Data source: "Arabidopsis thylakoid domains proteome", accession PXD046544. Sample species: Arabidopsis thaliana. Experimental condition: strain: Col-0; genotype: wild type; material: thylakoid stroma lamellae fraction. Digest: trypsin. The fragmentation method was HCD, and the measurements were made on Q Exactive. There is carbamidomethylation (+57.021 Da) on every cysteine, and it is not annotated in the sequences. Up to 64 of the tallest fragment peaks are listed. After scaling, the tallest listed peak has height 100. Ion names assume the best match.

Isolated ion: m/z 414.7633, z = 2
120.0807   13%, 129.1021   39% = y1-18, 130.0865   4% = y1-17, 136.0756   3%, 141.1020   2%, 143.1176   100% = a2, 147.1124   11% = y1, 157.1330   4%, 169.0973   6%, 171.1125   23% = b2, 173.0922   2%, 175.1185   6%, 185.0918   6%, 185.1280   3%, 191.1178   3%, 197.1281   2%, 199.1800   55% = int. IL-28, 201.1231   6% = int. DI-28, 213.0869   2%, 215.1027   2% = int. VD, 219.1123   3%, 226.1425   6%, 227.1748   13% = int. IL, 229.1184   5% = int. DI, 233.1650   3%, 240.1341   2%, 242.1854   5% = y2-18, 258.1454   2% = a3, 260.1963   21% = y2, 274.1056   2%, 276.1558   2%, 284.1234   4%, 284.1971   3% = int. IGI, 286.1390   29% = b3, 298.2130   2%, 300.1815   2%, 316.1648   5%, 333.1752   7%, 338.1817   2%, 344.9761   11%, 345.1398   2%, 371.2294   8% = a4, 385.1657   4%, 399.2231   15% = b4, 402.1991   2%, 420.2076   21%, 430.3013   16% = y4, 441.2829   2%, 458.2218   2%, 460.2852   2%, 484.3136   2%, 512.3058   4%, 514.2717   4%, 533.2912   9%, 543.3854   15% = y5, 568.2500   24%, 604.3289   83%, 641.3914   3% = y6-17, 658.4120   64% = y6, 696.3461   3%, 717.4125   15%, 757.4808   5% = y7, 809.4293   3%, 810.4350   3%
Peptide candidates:
1) AVDIGILK (0.99)
PTMs: none | Molecular formula: C38H69N9O11 | Monoisotopic mass: 827.5117 Da | Precursor mass error: +0.5 ppm | Matched intensity: 61% | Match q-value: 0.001 | Organism: Arabidopsis thaliana | Termini: one end was not made by the enzyme | Order not shown by the fragments: G5-I6